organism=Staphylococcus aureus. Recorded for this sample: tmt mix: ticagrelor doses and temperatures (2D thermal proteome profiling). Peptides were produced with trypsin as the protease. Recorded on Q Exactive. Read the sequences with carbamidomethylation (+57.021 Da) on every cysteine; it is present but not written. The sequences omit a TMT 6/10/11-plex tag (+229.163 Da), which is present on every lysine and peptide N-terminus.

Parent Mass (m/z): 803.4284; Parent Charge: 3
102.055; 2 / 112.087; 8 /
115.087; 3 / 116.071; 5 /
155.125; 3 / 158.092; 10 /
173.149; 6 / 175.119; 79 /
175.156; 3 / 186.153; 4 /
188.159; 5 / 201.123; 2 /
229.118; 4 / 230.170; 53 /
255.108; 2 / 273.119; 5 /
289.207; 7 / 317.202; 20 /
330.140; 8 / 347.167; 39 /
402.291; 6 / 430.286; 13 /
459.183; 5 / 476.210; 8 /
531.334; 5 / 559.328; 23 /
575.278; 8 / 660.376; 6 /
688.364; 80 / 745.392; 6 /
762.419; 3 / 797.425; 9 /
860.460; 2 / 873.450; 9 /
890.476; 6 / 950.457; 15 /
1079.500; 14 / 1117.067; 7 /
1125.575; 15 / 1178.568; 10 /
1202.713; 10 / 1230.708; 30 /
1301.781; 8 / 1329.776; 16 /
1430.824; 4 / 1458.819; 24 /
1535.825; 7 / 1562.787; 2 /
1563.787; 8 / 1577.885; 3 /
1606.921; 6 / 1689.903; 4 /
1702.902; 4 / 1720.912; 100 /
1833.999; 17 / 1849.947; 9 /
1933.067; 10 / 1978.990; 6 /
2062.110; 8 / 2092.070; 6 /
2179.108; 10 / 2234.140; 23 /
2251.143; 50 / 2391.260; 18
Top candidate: SLEEGQKVEFDIVEGDR
Match probability: 98%
Elemental formula: C99[13C]8H172N24[15N]2O36
Calculated mass: 2407.2637 Da
Intensity explained: 72%
Backbone bonds with an ion: 13 of 16
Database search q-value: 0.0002
Measured neutral mass: 2407.263 Da
Stretches of unproven order: E4-G5, F10-D11, G15-D16
Matched peaks:
102.055; 2 (imm(E)) / 112.087; 8 (imm(R-17)) /
115.087; 3 (none) / 116.071; 5 (none) /
155.125; 3 (none) / 158.092; 10 (y1-17) /
173.149; 6 (none) / 175.119; 79 (y1) /
175.156; 3 (none) / 186.153; 4 (none) /
188.159; 5 (none) / 201.123; 2 (VE-28 internal) /
229.118; 4 (VE internal) / 230.170; 53 (cleaved tag) /
255.108; 2 (none) / 273.119; 5 (y2-17) /
289.207; 7 (a1) / 317.202; 20 (b1) /
330.140; 8 (y3-17) / 347.167; 39 (y3) /
402.291; 6 (a2) / 430.286; 13 (b2) /
459.183; 5 (y4-17) / 476.210; 8 (y4) /
531.334; 5 (a3) / 559.328; 23 (b3) /
575.278; 8 (y5) / 660.376; 6 (none) /
688.364; 80 (none) / 745.392; 6 (b5) /
762.419; 3 (none) / 797.425; 9 (prec-18^3) /
860.460; 2 (none) / 873.450; 9 (b6) /
890.476; 6 (none) / 950.457; 15 (y8) /
1079.500; 14 (y9) / 1117.067; 7 (none) /
1125.575; 15 (none) / 1178.568; 10 (y10) /
1202.713; 10 (a7) / 1230.708; 30 (b7) /
1301.781; 8 (a8) / 1329.776; 16 (b8) /
1430.824; 4 (a9) / 1458.819; 24 (b9) /
1535.825; 7 (y11) / 1562.787; 2 (none) /
1563.787; 8 (none) / 1577.885; 3 (none) /
1606.921; 6 (none) / 1689.903; 4 (none) /
1702.902; 4 (b11-18) / 1720.912; 100 (b11) /
1833.999; 17 (b12) / 1849.947; 9 (y14) /
1933.067; 10 (b13) / 1978.990; 6 (y15) /
2062.110; 8 (b14) / 2092.070; 6 (y16) /
2179.108; 10 (none) / 2234.140; 23 (b16) /
2251.143; 50 (none) / 2391.260; 18 (none)